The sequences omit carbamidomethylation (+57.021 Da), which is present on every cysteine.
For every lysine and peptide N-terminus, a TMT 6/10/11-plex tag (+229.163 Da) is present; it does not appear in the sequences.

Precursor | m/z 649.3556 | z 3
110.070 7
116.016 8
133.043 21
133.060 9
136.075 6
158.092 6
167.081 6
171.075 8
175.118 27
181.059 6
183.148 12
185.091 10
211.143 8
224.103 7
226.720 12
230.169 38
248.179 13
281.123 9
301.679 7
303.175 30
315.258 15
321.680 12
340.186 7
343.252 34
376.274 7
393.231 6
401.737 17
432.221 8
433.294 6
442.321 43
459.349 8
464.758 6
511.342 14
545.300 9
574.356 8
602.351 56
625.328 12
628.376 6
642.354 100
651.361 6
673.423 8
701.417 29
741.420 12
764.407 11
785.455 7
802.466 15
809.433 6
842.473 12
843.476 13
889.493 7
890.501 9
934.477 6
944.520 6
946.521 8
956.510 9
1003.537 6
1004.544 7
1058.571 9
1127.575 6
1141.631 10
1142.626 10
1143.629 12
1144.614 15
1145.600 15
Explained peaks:
- 175.118: y1
- 303.175: y2
- 432.221: y3
- 545.300: y4
- 642.354: y5
- 321.680: y5^2
- 741.420: y6
- 842.473: y7
- 343.252: b1
- 442.321: b2
- 602.351: b3
- 701.417: b4
- 802.466: b5
- 889.493: b6
- 946.521: b7
- 1003.537: b8
- 158.092: y1-17
- 625.328: y5-17
- 1127.575: y11-17
- 315.258: a1
- 574.356: a3
- 673.423: a4
- 183.148: internal-PL-28
- 211.143: internal-PL
- 340.186: internal-PLE
- 133.043: Imm-C(cam)
- 230.169: cleaved tag
- 843.476: y7 13C
- 1004.544: b8 13C
Interpretation: IVCVTSGGTTVPLEQR
Match confidence: 99%
Modifications: only the fixed ones | Molecular formula: C80[13C]4H145N22[15N]O27S | Mass error: -2.9 ppm | Backbone bonds with an ion: 15 of 15 | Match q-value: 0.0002 | Neutral mass: 1945.045 Da | Order taken from the database: none

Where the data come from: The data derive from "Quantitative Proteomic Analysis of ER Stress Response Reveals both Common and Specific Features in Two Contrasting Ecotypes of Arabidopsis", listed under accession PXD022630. The biological source of the sample is Arabidopsis thaliana. Sample details: material: whole seedlings. Digestion enzyme: trypsin. The instrument was Q Exactive, and the fragmentation method was HCD.